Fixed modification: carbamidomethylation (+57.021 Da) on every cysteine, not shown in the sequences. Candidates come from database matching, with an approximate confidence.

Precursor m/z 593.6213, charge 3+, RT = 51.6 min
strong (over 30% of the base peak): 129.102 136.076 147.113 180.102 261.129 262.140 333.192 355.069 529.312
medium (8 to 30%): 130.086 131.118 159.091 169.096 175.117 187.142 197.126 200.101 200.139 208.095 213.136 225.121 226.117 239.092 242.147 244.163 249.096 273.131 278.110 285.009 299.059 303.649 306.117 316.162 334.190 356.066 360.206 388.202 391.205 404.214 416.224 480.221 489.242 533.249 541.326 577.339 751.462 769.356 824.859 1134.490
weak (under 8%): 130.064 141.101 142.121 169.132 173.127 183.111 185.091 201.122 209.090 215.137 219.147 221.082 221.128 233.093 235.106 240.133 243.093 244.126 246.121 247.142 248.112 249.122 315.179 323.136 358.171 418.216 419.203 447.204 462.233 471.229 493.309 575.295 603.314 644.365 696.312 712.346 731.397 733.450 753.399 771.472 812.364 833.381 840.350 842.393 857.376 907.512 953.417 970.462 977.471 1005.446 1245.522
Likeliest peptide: LQDNVREDLYEAADK
Conf.: 0.99
Modifications: none | Molecular formula: C75H119N21O29 | Calculated mass: 1777.8483 Da | Precursor mass error: -3.5 ppm | Share of listed intensity explained: 24% | Bond coverage: 9 of 14 | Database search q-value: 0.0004 | Residues the ladder does not order: D3-N4, V5-D8
What each peak is:
- 129.102: y1-H2O
- 130.086: y1-NH3
- 136.076: imm Y
- 147.113: y1
- 225.121: b2-NH3
- 242.147: b2
- 244.126: y2-H2O
- 262.140: y2
- 404.214: y4
- 471.229: b4
- 533.249: y5
- 696.312: y6
- 769.356: y13²⁺
- 833.381: y14²⁺
- 953.417: b8-NH3
- 970.462: b8

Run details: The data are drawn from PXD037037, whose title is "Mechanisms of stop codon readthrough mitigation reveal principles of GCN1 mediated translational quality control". Organisms in this study: Caenorhabditis elegans and Homo sapiens. Protease: trypsin. Run on Q Exactive HF, fragmented with HCD.